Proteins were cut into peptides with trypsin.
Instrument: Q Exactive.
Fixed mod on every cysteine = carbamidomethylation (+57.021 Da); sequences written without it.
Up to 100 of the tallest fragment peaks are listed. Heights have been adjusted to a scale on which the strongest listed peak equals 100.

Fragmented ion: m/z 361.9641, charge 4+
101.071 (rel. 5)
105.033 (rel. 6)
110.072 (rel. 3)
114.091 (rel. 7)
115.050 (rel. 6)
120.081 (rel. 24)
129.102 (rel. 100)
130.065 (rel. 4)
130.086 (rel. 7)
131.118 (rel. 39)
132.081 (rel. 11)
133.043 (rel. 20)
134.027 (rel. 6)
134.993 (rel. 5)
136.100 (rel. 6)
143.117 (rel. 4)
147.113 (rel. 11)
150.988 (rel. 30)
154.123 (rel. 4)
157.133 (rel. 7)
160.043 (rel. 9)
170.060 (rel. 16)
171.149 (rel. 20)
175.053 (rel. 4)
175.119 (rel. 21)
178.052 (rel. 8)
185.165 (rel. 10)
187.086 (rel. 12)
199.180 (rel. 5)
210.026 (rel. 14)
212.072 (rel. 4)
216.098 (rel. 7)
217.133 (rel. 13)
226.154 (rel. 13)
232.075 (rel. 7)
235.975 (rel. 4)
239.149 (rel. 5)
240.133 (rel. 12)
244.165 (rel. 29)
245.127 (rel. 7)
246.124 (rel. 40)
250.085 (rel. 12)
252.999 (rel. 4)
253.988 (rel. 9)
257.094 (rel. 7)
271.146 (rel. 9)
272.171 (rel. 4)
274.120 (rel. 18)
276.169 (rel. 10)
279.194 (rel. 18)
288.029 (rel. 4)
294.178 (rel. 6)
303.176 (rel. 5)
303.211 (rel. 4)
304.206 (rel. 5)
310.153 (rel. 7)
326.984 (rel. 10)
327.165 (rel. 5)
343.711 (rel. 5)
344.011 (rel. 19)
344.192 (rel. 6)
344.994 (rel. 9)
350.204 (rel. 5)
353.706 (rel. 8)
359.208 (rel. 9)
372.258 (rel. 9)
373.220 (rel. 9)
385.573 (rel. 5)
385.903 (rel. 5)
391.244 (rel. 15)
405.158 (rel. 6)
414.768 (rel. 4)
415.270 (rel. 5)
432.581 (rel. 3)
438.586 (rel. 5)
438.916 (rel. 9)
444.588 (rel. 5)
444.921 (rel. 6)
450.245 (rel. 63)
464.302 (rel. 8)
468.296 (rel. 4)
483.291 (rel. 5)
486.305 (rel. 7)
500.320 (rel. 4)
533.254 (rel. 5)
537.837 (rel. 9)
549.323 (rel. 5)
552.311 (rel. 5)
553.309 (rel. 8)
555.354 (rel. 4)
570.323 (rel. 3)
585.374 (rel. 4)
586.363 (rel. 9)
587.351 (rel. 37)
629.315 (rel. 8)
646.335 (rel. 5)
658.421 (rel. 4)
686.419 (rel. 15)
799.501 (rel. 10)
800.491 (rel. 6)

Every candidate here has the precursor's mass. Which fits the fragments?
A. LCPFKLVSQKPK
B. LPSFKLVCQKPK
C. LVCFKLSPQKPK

Candidate A.

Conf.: 99%
Matched peaks: 101.071 -> immonium Q, 120.081 -> immonium F, 129.102 -> y1-H2O+, 130.086 -> y1-NH3+, 133.043 -> immonium C(cam), 147.113 -> y1+, 226.154 -> y2-H2O+, 244.165 -> y2+, 246.124 -> a2+, 274.120 -> b2+, 294.178 -> y5++, 343.711 -> y6++, 344.192 -> int. SQK, 372.258 -> y3+, 373.220 -> int. PFK, 391.244 -> y10+++, 405.158 -> int. CPF, 444.588 -> y11+++, 444.921 -> y11+++ isotope, 464.302 -> y8++, 483.291 -> y4-NH3+, 486.305 -> int. PFKL, 500.320 -> y4+, 533.254 -> int. CPFK, 537.837 -> y9++, 570.323 -> y5-NH3+, 585.374 -> int. PFKLV, 586.363 -> y10++, 587.351 -> y5+, 629.315 -> b5-NH3+, 646.335 -> b5+, 686.419 -> y6+, 799.501 -> y7+